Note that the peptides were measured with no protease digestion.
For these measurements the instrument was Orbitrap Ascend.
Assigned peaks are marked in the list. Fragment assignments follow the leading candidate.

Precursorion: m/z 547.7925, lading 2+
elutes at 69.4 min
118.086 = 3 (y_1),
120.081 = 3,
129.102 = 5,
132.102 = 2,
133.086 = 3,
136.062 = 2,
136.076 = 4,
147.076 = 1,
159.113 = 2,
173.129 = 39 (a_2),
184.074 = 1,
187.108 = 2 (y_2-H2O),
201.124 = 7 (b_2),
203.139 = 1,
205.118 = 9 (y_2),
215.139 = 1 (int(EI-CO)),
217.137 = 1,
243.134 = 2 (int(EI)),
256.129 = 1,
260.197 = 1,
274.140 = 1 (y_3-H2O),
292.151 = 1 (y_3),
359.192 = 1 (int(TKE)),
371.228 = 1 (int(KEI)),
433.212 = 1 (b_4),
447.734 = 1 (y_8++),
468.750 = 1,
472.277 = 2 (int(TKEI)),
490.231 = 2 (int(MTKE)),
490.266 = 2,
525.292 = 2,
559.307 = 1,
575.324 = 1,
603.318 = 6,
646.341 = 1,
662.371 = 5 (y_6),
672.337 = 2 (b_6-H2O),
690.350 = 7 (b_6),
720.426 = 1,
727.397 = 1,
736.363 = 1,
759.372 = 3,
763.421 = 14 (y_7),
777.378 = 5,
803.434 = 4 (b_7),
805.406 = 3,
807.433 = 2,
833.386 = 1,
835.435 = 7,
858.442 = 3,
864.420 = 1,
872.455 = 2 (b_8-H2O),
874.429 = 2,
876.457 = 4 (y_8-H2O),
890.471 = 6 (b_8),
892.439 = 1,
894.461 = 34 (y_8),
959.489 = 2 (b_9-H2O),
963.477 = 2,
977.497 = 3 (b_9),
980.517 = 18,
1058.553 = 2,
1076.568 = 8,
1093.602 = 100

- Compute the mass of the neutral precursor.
  The m/z less the proton mass (1.00728), all multiplied by 2, is 1093.570 Da.

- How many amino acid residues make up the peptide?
  It has 10 residues.

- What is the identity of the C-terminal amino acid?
  Valine, symbol V.

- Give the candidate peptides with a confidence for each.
  SLMTKEISSV (confidence 99%)

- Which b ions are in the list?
  b2, b4, b6, b7, b8 and b9.

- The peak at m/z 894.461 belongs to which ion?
  For m/z 894.461, the assignment is y_8: the last 8 residues (MTKEISSV), charge 1+.

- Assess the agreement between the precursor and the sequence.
  The error is +1.4 ppm, given a calculated m/z of 547.7917.

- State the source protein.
  DNA-dependent protein kinase catalytic subunit (PRKDC, P78527), residues 3481 to 3490.